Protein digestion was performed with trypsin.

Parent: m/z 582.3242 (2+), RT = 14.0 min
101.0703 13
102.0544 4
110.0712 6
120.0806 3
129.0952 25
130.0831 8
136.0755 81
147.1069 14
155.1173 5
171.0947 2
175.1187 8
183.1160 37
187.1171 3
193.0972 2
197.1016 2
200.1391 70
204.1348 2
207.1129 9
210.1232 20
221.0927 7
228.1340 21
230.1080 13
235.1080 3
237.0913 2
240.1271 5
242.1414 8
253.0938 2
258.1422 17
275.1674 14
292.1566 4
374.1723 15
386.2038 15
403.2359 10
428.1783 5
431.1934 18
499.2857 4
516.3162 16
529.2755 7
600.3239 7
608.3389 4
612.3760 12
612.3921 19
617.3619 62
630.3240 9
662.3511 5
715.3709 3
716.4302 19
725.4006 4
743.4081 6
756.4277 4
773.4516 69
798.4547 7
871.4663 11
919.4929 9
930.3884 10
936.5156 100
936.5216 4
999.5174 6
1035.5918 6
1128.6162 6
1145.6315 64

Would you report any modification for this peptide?
Modifications to report: none.

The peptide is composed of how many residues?
10 residues long.

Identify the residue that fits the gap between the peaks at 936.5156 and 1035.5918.
The interval measures 99.0762 and matches valine (V), residue mass 99.0684.

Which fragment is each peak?
275.17  y2+
516.32  y4+
617.36  y5+
716.43  y6+
773.45  y7+
936.52  y8+
1035.59  y9+
228.13  b2+
258.14  y2-NH3+
386.20  y3-NH3+
499.29  y4-NH3+
756.43  y7-NH3+
919.49  y8-NH3+
210.12  b2-H2O+
374.17  b3-NH3+
431.19  b4-NH3+
529.28  b5-H2O+
630.32  b6-H2O+
743.41  b7-H2O+
871.47  b8-H2O+
999.52  b9-H2O+
101.07  a1+
200.14  a2+
193.10  internal YG-CO
221.09  internal YG
136.08  Imm-Y

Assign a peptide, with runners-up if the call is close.
QVYGVTLQQK (very high, 99%)

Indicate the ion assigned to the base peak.
That's y8+ at m/z 936.5156, in other words the last 8 residues (YGVTLQQK), charge 1+.

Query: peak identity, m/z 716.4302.
The peak at m/z 716.4302 comes from y6+, that is, the last 6 residues (VTLQQK), charge 1+.